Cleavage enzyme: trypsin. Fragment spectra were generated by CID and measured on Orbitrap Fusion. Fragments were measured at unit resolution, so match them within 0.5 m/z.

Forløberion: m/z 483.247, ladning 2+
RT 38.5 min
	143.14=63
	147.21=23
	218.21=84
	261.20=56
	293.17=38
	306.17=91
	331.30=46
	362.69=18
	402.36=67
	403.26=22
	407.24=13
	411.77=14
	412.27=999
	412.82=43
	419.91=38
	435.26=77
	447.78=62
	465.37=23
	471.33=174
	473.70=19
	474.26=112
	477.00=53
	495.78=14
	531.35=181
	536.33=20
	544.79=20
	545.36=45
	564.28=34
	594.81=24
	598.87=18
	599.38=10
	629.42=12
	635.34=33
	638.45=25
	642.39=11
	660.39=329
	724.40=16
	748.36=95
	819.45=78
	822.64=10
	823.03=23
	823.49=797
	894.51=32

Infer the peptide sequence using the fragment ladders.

With a charge of 2+, the precursor at m/z 483.247 amounts to 964.479 Da as a neutral molecule.

y fragments, read from the C-terminus, starting with one water and one proton (19.018):
y1 147.21: +128.19 = K/Q
y2 218.21: +71.00 = A
y3 331.30: +113.09 = L/I
y4 402.36: +71.06 = A
y5 531.35: +128.99 = E
y6 660.39: +129.04 = E
y7 823.49: +163.10 = Y
y8 894.51: +71.02 = A
MH+ minus the last y ion: 70.98 = A

b ladder, read from the N-terminal end, beginning with a proton (1.007):
b2 143.14: +142.13 = maybe A + A
b3 306.17: +163.03 = Y
b4 435.26: +129.09 = E
b5 564.28: +129.02 = E
b6 635.34: +71.06 = A
b7 748.36: +113.02 = L/I
b8 819.45: +71.09 = A
Beyond the last b ion, up to the whole peptide (MH+, less water): 128.03 = K/Q

Assigned peptide AAYEEALAK, theoretical mass 964.487 Da. Telling L from I or K from Q takes more than these masses.

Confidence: 99%
Fragment matches: 143.14 = b2; 147.21 = y1; 218.21 = y2; 306.17 = b3; 331.30 = y3; 402.36 = y4; 403.26 = y4 13C; 412.27 = y7^2+; 435.26 = b4; 447.78 = y8^2+; 474.26 = p-H2O^2+; 531.35 = y5; 564.28 = b5; 635.34 = b6; 642.39 = y6-H2O; 660.39 = y6; 748.36 = b7; 819.45 = b8; 823.49 = y7; 894.51 = y8